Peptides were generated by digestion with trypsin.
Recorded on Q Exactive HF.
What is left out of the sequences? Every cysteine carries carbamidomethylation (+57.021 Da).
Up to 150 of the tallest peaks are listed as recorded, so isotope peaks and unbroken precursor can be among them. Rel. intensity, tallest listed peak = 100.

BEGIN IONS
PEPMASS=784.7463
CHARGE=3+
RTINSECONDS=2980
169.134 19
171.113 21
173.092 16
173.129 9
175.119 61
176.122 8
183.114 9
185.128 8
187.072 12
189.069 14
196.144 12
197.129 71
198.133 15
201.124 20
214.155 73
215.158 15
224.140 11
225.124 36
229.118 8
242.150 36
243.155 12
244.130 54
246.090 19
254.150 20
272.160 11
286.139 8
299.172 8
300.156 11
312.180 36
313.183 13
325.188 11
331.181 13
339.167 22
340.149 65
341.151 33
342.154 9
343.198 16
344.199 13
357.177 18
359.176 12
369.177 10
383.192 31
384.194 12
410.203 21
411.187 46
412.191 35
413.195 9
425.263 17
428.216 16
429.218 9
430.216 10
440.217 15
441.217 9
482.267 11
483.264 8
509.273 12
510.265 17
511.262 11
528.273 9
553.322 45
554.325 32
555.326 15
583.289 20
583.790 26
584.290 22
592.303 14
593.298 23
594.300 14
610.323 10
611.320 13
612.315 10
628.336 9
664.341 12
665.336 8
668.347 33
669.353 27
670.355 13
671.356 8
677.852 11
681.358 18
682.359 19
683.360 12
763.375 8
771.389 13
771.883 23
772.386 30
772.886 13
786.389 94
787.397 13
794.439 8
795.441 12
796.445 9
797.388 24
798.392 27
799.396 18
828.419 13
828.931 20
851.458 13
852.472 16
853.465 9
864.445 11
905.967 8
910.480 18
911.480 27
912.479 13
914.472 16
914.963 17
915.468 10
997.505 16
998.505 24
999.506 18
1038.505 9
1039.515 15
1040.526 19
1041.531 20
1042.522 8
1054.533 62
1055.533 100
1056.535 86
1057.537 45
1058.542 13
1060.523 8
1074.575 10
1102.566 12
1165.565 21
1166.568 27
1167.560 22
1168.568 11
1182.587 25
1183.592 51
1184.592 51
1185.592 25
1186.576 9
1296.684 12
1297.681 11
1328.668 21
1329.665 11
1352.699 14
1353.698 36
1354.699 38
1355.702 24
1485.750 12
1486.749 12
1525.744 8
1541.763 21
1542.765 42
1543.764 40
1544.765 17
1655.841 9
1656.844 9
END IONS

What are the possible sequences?
#1 QLDAVTAIGMGLQGSLEDQLHR, probability 0.99

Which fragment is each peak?
  175.119 y1
  176.122 y1 M+1
  214.155 a2
  215.158 a2 M+1
  224.140 b2-H2O
  225.124 b2-NH3
  242.150 b2
  243.155 b2 M+1
  246.090 int(GMG)
  254.150 int(AVT-H2O)
  272.160 int(AVT)
  286.139 int(DAV)
  299.172 int(GLQ)
  300.156 int(LDA)
  312.180 y2
  313.183 y2 M+1
  339.167 b3-H2O
  340.149 b3-NH3
  341.151 b3-NH3 M+1
  342.154 b3-NH3 M+2
  343.198 int(AVTA)
  357.177 b3
  359.176 int(IGMG)
  410.203 b4-H2O
  411.187 b4-NH3
  425.263 y3
  428.216 b4
  429.218 b4 M+1
  430.216 int(MGLQ)
  509.273 b5-H2O
  510.265 b5-NH3
  553.322 y4
  554.325 y4 M+1
  555.326 y4 M+2
  583.289 y10-NH3(2+)
  583.790 y10-NH3(2+) M+1
  584.290 y10-NH3(2+) M+2
  610.323 b6-H2O
  628.336 b6
  668.347 y5
  669.353 y5 M+1
  670.355 y5 M+2
  671.356 y5 M+3
  681.358 b7-H2O
  794.439 b8-H2O
  795.441 b8-NH3
  796.445 b8-NH3 M+1
  797.388 y6
  851.458 b9-H2O
  910.480 y7
  997.505 y8
  998.505 y19(2+)
  1039.515 b11-H2O
  1040.526 b11-NH3
  1041.531 b11-NH3 M+1
  1054.533 y9
  1165.565 y10-NH3
  1166.568 y10-NH3 M+1
  1182.587 y10
  1352.699 y12

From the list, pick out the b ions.
b2, b3, b4 and b6.

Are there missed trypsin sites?
It has none.

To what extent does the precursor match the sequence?
We calculate m/z 784.7374, so the error is +11.4 ppm.